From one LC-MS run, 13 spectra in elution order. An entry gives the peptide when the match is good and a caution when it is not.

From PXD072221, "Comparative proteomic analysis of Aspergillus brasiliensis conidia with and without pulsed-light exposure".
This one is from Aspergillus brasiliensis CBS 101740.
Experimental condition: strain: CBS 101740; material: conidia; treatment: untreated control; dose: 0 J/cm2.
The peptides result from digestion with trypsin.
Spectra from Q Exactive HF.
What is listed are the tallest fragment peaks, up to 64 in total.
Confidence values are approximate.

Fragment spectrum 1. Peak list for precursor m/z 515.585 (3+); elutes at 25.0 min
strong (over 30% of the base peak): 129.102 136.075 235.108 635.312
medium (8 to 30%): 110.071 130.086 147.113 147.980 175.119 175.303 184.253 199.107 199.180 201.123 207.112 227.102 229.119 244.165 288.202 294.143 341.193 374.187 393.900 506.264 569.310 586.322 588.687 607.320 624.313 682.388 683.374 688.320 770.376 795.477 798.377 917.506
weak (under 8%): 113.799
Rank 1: VRYSEYPEINM[Oxidation]K (0.90)
Monoisotopic mass: 1543.7341 Da | Backbone bonds with an ion: 5 of 11 | Source protein: Pyruvate decarboxylase (ASPBRDRAFT_116396, A0A1L9UWP5)
Peak identities: 129.10 -> y1-18, 130.09 -> y1-17, 136.08 -> imm(Y), 147.11 -> y1, 294.14 -> y2, 374.19 -> y6^2, 506.26 -> b4, 607.32 -> a5, 635.31 -> b5, 683.37 -> y6-64, 770.38 -> a6, 798.38 -> b6

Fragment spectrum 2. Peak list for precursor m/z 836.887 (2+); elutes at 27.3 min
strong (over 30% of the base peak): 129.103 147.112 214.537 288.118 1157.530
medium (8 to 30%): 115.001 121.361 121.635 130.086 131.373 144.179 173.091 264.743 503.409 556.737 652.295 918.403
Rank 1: TADVEPAAAENVDDGAK (0.90)
Monoisotopic mass: 1671.7588 Da | Backbone bonds with an ion: 5 of 16 | Source protein: RNA polymerase II degradation factor 1 (ASPBRDRAFT_117017, A0A1L9UWI9)
Peak identities: 129.10 -> y1-18, 130.09 -> y1-17, 147.11 -> y1, 173.09 -> b2, 288.12 -> b3, 918.40 -> y9, 1157.53 -> y12

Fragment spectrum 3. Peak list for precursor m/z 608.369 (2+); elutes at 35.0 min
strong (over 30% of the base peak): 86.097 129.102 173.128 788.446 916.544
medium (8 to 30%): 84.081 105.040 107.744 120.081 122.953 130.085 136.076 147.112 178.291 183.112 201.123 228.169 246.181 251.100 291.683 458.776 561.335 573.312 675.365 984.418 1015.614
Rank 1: VTVKIDSLNVK (0.99)
Monoisotopic mass: 1214.7234 Da | Backbone bonds with an ion: 6 of 10 | Source protein: Uncharacterized protein (ASPBRDRAFT_119451, A0A1L9USW0)
Peak identities: 84.08 -> imm(K-17), 86.10 -> imm(L/I), 129.10 -> y1-18, 130.09 -> y1-17, 147.11 -> y1, 173.13 -> a2, 183.11 -> b2-18, 201.12 -> b2, 228.17 -> y2-18, 246.18 -> y2, 458.78 -> y8^2, 675.37 -> y6, 788.45 -> y7, 916.54 -> y8, 1015.61 -> y9

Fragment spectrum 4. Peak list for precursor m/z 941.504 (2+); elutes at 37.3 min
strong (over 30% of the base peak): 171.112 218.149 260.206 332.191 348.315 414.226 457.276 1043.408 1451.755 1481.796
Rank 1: AVTEGPAAVREQLEVNAK (0.90)
Monoisotopic mass: 1880.9956 Da | Backbone bonds with an ion: 4 of 17 | Source protein: 5-methyltetrahydropteroyltriglutamate--homocysteine S-methyltransferase (ASPBRDRAFT_31046, A0A1L9UI03)
Peak identities: 171.11 -> b2, 218.15 -> y2, 332.19 -> y3, 1481.80 -> y14

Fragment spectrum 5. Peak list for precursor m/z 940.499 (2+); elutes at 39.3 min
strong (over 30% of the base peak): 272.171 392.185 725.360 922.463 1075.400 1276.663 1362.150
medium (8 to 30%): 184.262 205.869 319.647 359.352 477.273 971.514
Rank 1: YLDLVPEKHPEAEIAR (0.60)
Peak identities: 392.19 -> b3, 922.46 -> y8, 1276.66 -> y11

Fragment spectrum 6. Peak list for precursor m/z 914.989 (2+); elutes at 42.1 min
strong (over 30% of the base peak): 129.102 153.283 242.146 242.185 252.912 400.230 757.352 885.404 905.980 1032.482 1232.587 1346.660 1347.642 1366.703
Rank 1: IKQLNSLFQGANDGPAR (0.90)
Monoisotopic mass: 1827.9591 Da | Backbone bonds with an ion: 7 of 16 | Source protein: Catalase core domain-containing protein (ASPBRDRAFT_208500, A0A1L9UDN4)
Peak identities: 242.15 -> int QL, 242.19 -> b2, 400.23 -> y4, 757.35 -> y8, 885.40 -> y9, 905.98 -> precursor-18^2, 1032.48 -> y10, 1232.59 -> y12, 1346.66 -> y13

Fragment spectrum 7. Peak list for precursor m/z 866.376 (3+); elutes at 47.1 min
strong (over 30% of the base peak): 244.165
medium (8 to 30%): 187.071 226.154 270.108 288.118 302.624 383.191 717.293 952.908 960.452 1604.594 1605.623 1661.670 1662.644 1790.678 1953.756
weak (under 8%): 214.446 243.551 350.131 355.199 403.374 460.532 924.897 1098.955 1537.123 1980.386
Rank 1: GETLYEGPTDDDC[Carbamidomethyl]AIGIRDC[Carbamidomethyl]DPK (0.90)
Monoisotopic mass: 2596.1057 Da | Backbone bonds with an ion: 6 of 22 | Source protein: Elongation factor 2 (ASPBRDRAFT_400991, A0A1L9UWY7)
Peak identities: 187.07 -> b2, 226.15 -> y2-18, 244.17 -> y2, 270.11 -> b3-18, 288.12 -> b3, 383.19 -> b4-18, 952.91 -> y17^2, 960.45 -> y8, 1098.96 -> y19^2

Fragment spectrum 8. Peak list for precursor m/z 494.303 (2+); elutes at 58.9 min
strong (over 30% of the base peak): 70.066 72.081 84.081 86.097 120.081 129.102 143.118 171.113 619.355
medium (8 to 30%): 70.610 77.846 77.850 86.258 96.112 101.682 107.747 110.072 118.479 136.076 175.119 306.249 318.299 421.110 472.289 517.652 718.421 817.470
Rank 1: VAVVFSLPR (0.99)
Monoisotopic mass: 986.5913 Da | Backbone bonds with an ion: 5 of 8 | Source protein: Lethal giant larvae (Lgl)-like C-terminal domain-containing protein (ASPBRDRAFT_192307, A0A1L9UWQ2)
Peak identities: 70.07 -> imm(P), 72.08 -> imm(V), 86.10 -> imm(L/I), 120.08 -> imm(F), 143.12 -> a2, 171.11 -> b2, 175.12 -> y1, 472.29 -> y4, 619.36 -> y5, 718.42 -> y6

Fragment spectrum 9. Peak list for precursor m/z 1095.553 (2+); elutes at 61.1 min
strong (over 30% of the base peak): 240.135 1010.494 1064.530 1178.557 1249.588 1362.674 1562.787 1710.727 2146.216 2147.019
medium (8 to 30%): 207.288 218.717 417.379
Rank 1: AVPAAAM[Oxidation]SILANSGQIC[Carbamidomethyl]VASSR (0.90)
Monoisotopic mass: 2189.0933 Da | Backbone bonds with an ion: 5 of 21 | Source protein: aldehyde dehydrogenase (NAD(+)) (ASPBRDRAFT_33923, A0A1L9U790)
Peak identities: 240.14 -> int PAA, 1010.49 -> y20^2, 1178.56 -> y11, 1249.59 -> y12, 1362.67 -> y13, 1562.79 -> y15

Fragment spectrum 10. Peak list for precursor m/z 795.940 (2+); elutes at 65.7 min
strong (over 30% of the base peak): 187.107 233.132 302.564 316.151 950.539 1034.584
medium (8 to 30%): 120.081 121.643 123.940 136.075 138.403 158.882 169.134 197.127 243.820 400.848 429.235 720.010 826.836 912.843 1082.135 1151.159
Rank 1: SVELQPSLVQSYIK (0.90)
Monoisotopic mass: 1589.8665 Da | Backbone bonds with an ion: 4 of 13 | Source protein: Uncharacterized protein (ASPBRDRAFT_134507, A0A1L9U8C5)
Peak identities: 136.08 -> imm(Y), 187.11 -> b2, 316.15 -> b3, 429.24 -> b4, 1034.58 -> y9

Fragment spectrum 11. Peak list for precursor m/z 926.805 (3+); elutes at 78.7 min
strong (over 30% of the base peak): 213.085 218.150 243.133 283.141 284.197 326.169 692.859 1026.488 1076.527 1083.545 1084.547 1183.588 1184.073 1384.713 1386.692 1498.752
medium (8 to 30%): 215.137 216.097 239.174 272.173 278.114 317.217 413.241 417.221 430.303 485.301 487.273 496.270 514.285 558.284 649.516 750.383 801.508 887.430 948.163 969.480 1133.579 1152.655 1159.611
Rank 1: VALETITNYFQNPENQDKGWLVAK (0.90)
Monoisotopic mass: 2777.4024 Da | Backbone bonds with an ion: 10 of 23 | Source protein: Alanine--tRNA ligase (ALA1, A0A1L9UII1)
Peak identities: 215.14 -> int TI, 216.10 -> int TN, 218.15 -> y2, 243.13 -> int LE, 278.11 -> int NY, 284.20 -> b3, 317.22 -> y3, 413.24 -> b4, 430.30 -> y4, 496.27 -> b5-18, 514.29 -> b5, 692.86 -> y12^2, 801.51 -> y7, 1076.53 -> y18^2, 1183.59 -> y20^2, 1384.71 -> y12, 1498.75 -> y13

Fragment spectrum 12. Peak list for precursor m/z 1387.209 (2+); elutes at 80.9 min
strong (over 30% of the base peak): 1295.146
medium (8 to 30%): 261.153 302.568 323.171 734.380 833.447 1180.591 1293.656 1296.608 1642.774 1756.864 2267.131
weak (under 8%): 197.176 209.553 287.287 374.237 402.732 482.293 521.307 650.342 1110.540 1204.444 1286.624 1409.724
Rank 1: IAPPQPSQVVNYADLGSEASVEFLNK (0.90)
Monoisotopic mass: 2772.3970 Da | Backbone bonds with an ion: 10 of 25 | Source protein: UTP--glucose-1-phosphate uridylyltransferase (ASPBRDRAFT_59659, A0A1L9U4G0)
Peak identities: 261.15 -> y2, 323.17 -> int PPQ, 374.24 -> y3, 521.31 -> y4, 650.34 -> y5, 1180.59 -> y11, 1286.62 -> y24-17^2, 1293.66 -> y12, 1295.15 -> y24^2, 1642.77 -> y15, 1756.86 -> y16, 2267.13 -> y21

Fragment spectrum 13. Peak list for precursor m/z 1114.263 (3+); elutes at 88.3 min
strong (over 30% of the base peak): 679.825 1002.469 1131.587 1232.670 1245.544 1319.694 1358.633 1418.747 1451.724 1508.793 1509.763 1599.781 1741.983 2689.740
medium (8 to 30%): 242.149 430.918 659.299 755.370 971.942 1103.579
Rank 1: SGGVKDDITEENILQPLLVSTSAIELAAETVK (0.90)
Monoisotopic mass: 3339.7661 Da | Backbone bonds with an ion: 8 of 31 | Source protein: T-complex protein 1 subunit delta (ASPBRDRAFT_116830, A0A1L9UVB0)
Peak identities: 242.15 -> int LQ, 659.30 -> b7, 679.83 -> b13^2, 1002.47 -> b10, 1232.67 -> y12, 1245.54 -> b12, 1319.69 -> y13, 1358.63 -> b13, 1418.75 -> y14, 1599.78 -> b15, 1741.98 -> y17